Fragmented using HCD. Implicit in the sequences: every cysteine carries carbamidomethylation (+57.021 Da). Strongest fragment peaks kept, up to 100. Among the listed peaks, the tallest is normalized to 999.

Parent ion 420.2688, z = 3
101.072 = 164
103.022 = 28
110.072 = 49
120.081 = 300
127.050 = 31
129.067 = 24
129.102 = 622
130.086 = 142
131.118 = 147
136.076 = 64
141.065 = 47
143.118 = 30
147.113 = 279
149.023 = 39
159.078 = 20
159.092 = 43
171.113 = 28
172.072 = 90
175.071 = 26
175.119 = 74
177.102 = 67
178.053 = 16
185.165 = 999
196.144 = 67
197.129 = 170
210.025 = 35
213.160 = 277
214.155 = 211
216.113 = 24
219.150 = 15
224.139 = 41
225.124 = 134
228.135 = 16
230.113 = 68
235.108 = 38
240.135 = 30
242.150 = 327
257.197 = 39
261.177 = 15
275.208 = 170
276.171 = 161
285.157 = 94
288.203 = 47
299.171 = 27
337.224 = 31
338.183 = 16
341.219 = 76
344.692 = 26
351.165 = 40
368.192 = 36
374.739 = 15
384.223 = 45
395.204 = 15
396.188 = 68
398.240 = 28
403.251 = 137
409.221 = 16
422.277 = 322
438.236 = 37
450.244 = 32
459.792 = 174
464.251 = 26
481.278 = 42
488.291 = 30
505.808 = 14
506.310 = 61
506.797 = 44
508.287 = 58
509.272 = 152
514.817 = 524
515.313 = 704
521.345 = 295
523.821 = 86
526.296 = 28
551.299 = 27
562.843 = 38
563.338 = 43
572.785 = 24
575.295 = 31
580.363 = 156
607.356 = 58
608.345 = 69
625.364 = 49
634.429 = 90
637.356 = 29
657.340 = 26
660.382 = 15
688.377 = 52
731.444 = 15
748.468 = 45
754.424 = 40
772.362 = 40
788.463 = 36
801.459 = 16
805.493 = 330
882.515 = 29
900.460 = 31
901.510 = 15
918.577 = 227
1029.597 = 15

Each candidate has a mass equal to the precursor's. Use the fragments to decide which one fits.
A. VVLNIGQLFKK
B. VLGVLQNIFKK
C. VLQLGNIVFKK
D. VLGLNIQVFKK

C, VLQLGNIVFKK.

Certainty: near certain, 99%
Assigned peaks: {"a(2)": 185.165, "y(9)-NH3 2+": 515.313, "y(1)-H2O": 129.102, "y(7)": 805.493, "int LQ": 242.150, "y(3)": 422.277, "imm(F)": 120.081, "y(4)": 521.345, "y(1)": 147.113, "b(2)": 213.160, "y(8)": 918.577, "int LQ-CO": 214.155, "y(8) 2+": 459.792, "y(2)": 275.208, "imm(Q)": 101.072, "int FK": 276.171, "y(10) 2+": 580.363, "y(1)-NH3": 130.086, "y(7) 2+": 403.251, "int LGN": 285.157, "int GN": 172.072, "y(5)": 634.429, "y(9) 2+": 523.821, "b(3)": 341.219, "b(6)-NH3": 608.345, "b(6)-H2O": 607.356, "b(6)": 625.364, "int GNIV": 384.223, "y(6)": 748.468, "y(2)-H2O": 257.197, "y(7)-NH3": 788.463, "int LG-CO": 143.118, "int LG": 171.113, "int LGNI": 398.240, "int QLG": 299.171, "int NI": 228.135, "y(6) 2+": 374.739, "y(4) 2+": 261.177, "y(6)-NH3": 731.444}